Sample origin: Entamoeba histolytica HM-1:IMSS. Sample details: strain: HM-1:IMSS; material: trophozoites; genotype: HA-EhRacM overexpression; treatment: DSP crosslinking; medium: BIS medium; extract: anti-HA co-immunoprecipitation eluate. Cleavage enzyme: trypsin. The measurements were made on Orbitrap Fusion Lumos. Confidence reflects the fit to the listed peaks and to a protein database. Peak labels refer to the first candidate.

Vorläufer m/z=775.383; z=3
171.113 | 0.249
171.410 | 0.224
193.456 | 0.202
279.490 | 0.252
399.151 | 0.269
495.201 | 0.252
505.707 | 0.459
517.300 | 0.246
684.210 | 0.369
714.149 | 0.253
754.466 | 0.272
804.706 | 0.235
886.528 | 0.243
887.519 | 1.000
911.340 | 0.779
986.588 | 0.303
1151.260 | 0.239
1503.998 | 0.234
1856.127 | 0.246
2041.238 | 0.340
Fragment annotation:
517.300: y5
887.519: y9
986.588: y10
684.210: b5
911.340: b7
171.113: internal-VA
Best candidate: C(+57.02)M(+15.99)NDFLNVAEQVSGLIEVAAK
Reliability: probable, 90%
Modifications: carbamidomethylation on C1 and oxidation on M2
Formula: C99H162N26O34S2
Calculated mass: 2323.1188 Da
Intensity explained: 44%
Backbone bonds with an ion: 5 of 20
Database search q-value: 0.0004
Neutral mass: 2323.127 Da